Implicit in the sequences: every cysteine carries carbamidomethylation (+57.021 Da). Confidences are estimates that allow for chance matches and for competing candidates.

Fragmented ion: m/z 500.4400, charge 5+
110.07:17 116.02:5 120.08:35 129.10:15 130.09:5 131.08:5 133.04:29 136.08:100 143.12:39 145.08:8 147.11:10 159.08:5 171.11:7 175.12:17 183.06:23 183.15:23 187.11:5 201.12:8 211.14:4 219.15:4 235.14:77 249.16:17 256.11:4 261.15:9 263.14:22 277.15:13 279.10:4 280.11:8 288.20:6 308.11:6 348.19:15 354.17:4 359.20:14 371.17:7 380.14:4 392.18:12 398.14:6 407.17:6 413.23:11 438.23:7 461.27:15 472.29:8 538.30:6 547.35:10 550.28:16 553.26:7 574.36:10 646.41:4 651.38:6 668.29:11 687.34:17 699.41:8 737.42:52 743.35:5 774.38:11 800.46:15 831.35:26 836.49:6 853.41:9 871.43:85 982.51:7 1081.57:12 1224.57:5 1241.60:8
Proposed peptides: {"LYDVTTSACFVCPIPSHHHTR": 0.99}
PTMs: only the fixed ones
Molecular formula: C109H164N32O32S2
Error: +0.2 ppm
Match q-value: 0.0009
Protein: Cleavage stimulation factor 50 kDa subunit (LOC118278537, A0A9R0E576)
Species: Spodoptera frugiperda
Measured neutral mass: 2497.164 Da
Explained peaks: 136.08 [immonium Y], 871.43 [y7], 120.08 [immonium F], 133.04 [immonium C(cam)], 687.34 [y5], 110.07 [immonium H], 175.12 [y1], 249.16 [a2], 550.28 [y4], 277.15 [b2], 392.18 [b3], 1081.57 [y9], 774.38 [y6], 413.23 [y3], 853.41 [y7-H2O], 1241.60 [y10], 371.17 [int(CPI)], 407.17 [int(CFV)], 1224.57 [y10-NH3]

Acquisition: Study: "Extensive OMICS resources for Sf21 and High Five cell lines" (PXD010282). Organisms in this study: Spodoptera frugiperda and Trichoplusia ni. Sample conditions: strain: Sf21; material: cells; extract: tryptic peptides, high pH reversed-phase prefractionated; method: MaxQuant Andromeda peak list, HCD FTMS. enzyme=trypsin. Fragments with a clear isotope pattern were recalculated as singly charged ions.